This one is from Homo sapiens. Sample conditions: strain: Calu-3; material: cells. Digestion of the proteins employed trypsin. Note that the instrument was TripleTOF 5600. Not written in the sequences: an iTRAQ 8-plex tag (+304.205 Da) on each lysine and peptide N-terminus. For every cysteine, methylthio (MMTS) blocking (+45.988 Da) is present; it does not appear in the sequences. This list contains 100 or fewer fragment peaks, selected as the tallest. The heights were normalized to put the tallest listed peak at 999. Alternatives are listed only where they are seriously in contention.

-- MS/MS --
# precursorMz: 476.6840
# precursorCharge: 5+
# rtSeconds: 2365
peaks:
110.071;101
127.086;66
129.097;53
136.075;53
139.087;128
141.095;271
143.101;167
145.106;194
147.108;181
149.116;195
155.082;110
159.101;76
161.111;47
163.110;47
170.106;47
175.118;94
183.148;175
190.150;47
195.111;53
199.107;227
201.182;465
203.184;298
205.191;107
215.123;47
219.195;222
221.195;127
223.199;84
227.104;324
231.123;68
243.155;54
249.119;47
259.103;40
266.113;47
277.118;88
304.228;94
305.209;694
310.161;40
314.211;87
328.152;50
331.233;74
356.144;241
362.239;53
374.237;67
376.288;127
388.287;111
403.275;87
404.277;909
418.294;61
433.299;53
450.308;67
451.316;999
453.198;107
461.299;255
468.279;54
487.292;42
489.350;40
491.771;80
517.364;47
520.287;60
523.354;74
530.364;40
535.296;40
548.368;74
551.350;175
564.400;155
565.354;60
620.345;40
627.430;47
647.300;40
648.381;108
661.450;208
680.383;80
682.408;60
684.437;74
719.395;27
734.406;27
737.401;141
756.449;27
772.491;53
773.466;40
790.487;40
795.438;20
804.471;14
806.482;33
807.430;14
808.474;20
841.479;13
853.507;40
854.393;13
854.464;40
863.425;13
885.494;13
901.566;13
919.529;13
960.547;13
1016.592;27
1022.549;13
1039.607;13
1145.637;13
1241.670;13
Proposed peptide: VFEGPPKPEEPLK (high, 99%)
Calculated monoisotopic mass: 2378.3978 Da
Precursor error: -5.9 ppm
Bond coverage: 11 of 12
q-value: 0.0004
Measured neutral mass: 2378.384 Da
What each peak is:
m/z 451.316: y(1)
m/z 404.277: b(1)
m/z 305.209: intact tag
m/z 356.144: int PEE
m/z 661.450: y(3)
m/z 551.350: b(2)
m/z 564.400: y(2)
m/z 737.401: b(4)
m/z 376.288: a(1)
m/z 453.198: int PEEP
m/z 680.383: b(3)
m/z 331.233: y(3)^2
m/z 523.354: a(2)
m/z 682.408: b(7)^2
m/z 772.491: y(4)-H2O
m/z 773.466: y(8)^2
m/z 790.487: y(4)
m/z 853.507: int PPKPE
m/z 1016.592: y(6)
m/z 719.395: b(4)-H2O
m/z 756.449: int PKPE
m/z 885.494: int PKPEE
m/z 919.529: y(5)